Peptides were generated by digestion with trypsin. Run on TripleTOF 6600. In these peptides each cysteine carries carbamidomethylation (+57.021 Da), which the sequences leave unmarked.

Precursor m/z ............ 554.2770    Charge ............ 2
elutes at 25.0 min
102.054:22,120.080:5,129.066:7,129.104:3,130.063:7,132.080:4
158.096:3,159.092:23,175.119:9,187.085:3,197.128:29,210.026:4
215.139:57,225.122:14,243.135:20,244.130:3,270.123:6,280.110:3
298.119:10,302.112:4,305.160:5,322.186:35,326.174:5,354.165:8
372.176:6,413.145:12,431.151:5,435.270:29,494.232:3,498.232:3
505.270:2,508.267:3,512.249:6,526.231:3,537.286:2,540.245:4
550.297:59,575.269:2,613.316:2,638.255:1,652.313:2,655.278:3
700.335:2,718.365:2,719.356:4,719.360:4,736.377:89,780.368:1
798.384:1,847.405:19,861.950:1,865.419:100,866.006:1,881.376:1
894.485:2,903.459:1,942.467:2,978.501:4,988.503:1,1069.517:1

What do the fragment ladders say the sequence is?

The precursor m/z of 554.2770 at charge 2+ translates to a neutral mass of 1106.539 Da.

Take water plus a proton (19.018) as the start and read the y series from the C-terminus:
y1 175.119: +156.101 = R
y2 322.186: +147.067 = F
y3 435.270: +113.084 = L/I
y4 550.297: +115.027 = D
y5 736.377: +186.080 = W
y6 865.419: +129.042 = E
y7 978.501: +113.082 = L/I
MH+ - last y ion: 129.05 = E

The b-ion series, read from the N-terminus, with a start of 1.007 (one proton):
b2 243.135: +242.128 = possibly E + L/I, or K + N (order not shown)
b3 372.176: +129.041 = E

The matched sequence, EIEWDIFR, has a theoretical mass of 1106.540 Da. These steps cannot tell L from I.

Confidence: very high
Peak labels: y1 at 175.119, y2 at 322.186, y3 at 435.270, y4 at 550.297, y5 at 736.377, y6 at 865.419, y7 at 978.501, b2 at 243.135, b3 at 372.176, y2-NH3 at 305.160, y5-H2O at 718.365, y5-NH3 at 719.356, y6-H2O at 847.405, b2-H2O at 225.122, b3-H2O at 354.165, b4-H2O at 540.245, b5-H2O at 655.278, a1 at 102.054, a2 at 215.139, internal WD at 302.112, immonium F at 120.080, immonium W at 159.092